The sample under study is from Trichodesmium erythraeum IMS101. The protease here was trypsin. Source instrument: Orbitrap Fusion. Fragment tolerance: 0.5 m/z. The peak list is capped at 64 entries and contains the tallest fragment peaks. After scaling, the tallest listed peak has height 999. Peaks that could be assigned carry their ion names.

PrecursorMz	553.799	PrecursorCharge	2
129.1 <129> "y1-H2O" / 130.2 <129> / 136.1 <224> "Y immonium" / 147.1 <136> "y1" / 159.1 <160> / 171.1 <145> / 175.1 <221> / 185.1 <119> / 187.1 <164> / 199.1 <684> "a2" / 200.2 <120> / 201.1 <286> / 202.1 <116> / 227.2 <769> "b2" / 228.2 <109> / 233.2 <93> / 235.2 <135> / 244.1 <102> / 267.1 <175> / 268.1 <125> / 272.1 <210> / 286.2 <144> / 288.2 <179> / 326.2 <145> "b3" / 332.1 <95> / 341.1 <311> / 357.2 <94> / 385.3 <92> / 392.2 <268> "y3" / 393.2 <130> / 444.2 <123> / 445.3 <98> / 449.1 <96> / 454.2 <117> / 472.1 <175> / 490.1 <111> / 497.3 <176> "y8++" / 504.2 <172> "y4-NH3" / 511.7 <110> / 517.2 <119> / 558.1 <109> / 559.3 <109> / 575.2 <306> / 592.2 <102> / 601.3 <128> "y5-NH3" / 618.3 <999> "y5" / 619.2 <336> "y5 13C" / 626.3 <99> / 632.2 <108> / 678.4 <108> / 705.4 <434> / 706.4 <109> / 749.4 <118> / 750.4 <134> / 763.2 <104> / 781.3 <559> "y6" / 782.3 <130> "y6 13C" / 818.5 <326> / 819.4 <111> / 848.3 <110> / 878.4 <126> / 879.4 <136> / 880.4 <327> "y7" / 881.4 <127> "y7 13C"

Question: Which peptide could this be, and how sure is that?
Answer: LLVYPENMK
ID confidence: 0.99
Competing matches: none in contention

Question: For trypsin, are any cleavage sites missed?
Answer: There are none.

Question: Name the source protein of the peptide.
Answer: Adenylosuccinate lyase (Tery_4169, Q10X49), residues 334 to 342.

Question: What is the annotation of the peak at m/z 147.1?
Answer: Assignment for m/z 147.1: y1, i.e. the last residue (K), charge 1+.